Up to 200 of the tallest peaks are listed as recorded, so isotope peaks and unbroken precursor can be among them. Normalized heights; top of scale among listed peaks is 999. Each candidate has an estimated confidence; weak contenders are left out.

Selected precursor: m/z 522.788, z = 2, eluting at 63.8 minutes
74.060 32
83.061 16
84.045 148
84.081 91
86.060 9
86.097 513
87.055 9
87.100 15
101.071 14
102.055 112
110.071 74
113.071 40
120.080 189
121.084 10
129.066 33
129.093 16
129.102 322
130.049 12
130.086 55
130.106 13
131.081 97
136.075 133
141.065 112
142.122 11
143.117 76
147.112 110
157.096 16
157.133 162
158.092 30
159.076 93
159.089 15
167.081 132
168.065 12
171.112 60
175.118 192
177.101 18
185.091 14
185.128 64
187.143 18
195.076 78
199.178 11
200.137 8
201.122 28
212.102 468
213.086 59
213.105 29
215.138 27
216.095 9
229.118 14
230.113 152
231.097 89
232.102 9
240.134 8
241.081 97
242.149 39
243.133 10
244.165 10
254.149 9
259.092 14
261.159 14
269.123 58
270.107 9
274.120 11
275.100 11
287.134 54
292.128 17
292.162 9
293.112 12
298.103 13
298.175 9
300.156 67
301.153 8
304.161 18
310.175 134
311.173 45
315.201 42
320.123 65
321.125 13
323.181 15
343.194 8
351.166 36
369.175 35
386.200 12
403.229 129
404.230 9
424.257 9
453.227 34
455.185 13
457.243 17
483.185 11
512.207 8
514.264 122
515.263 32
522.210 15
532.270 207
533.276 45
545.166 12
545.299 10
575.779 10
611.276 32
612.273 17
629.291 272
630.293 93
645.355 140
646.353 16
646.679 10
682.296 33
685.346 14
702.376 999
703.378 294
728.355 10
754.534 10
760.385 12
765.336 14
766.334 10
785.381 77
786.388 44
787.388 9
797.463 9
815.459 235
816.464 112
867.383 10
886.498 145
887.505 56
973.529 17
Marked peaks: 175.12: y1; 304.16: y2; 403.23: y3; 532.27: y4; 645.36: y5; 323.18: y5++; 702.38: y6; 815.46: y7; 886.50: y8; 973.53: y9; 159.08: b2; 230.11: b3; 343.19: b4; 158.09: y1-NH3; 287.13: y2-NH3; 386.20: y3-NH3; 514.26: y4-H2O; 685.35: y6-NH3; 141.07: b2-H2O; 212.10: b3-H2O; 131.08: a2; 315.20: a4; 143.12: int(LG-CO); 157.13: int(AL-CO); 171.11: int(LG); 185.13: int(AL); 201.12: int(EV-CO); 215.14: int(IE-CO); 229.12: int(EV); 242.15: int(ALG); 243.13: int(IE); 300.16: int(GIE); 84.05: imm. E-H2O; 86.10: imm. L/I; 102.06: imm. E; 87.10: imm. L/I isotope; 213.11: b3-H2O isotope; 404.23: y3 isotope; 515.26: y4-H2O isotope; 533.28: y4 isotope; 646.35: y5 isotope; 703.38: y6 isotope; 816.46: y7 isotope; 887.51: y8 isotope
Leading candidate: ASALGIEVER, probability 0.99
Formula: C44H77N13O16
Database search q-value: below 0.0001
From protein: Glycine cleavage system P protein (MEDL_18607, A0A8S3R8L1)
Position in protein: 219-228
Taxon: Mytilus edulis

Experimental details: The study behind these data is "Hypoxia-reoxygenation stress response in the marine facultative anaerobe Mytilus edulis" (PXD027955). Sample origin: Mytilus edulis. Sample conditions: material: digestive gland mitochondria; extract: phosphoprotein enrichment; treatment: normoxic control. Peptides were generated by digestion with trypsin. These spectra were measured on Q Exactive.